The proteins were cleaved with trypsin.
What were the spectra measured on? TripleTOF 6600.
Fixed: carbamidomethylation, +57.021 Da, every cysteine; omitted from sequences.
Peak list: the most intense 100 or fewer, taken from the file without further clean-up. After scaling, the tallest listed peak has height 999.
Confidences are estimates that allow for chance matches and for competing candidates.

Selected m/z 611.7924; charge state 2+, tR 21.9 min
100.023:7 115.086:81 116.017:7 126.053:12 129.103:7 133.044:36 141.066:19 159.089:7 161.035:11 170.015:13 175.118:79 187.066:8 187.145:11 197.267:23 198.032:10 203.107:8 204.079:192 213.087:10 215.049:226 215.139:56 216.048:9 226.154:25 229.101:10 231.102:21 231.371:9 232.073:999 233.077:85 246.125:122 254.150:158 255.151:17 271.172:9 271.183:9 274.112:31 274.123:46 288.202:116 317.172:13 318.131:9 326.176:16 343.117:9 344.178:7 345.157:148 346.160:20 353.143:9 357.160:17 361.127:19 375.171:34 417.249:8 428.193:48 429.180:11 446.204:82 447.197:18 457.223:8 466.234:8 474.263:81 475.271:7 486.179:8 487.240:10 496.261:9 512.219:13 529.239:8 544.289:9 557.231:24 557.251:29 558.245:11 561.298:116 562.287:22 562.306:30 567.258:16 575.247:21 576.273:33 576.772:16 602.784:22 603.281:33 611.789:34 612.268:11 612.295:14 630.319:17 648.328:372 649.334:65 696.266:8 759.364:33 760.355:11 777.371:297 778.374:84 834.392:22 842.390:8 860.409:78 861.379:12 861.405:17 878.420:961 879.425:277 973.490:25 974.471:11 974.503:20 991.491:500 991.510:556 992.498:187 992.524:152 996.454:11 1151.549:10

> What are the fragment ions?
232.073: b2
878.420: y8
991.510: y9
648.328: y6
777.371: y7
879.425: y8 M+1
204.079: a2
992.498: y9 M+1
992.524: y9 M+1
345.157: b3
246.125: internal-CI-CO
561.298: y5
288.202: y2
233.077: b2 M+1
778.374: y7 M+1
446.204: b4
474.263: y4
175.118: y1
860.409: y8-H2O
649.334: y6 M+1
215.139: internal-IT
428.193: b4-H2O
274.123: internal-CI
133.044: immonium C(cam)
611.789: prec 2+
375.171: internal-CIT
576.273: y10 2+
603.281: prec-NH3 2+
759.364: y7-H2O
562.306: y5 M+1
973.490: y9-H2O
557.231: b5-H2O
602.784: prec-H2O 2+
575.247: b5
346.160: b3 M+1
974.503: y9-H2O M+1
357.160: internal-CIT-H2O
630.319: y6-H2O
861.405: y8-H2O M+1
567.258: y10-H2O 2+
576.772: y10 2+ M+1
612.295: prec 2+ M+1
861.379: y8-NH3
187.145: internal-IT-CO
760.355: y7-NH3
974.471: y9-NH3
318.131: internal-TES
496.261: y9 2+
271.172: y2-NH3
417.249: y3
475.271: y4 M+1
344.178: internal-ITE

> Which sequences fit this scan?
  ACITESSGEIR (confidence 0.99)

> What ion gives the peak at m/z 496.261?
m/z 496.261, ion y9 2+, the last 9 residues (ITESSGEIR), charge 2+.

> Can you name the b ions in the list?
b2, b3, b4 and b5.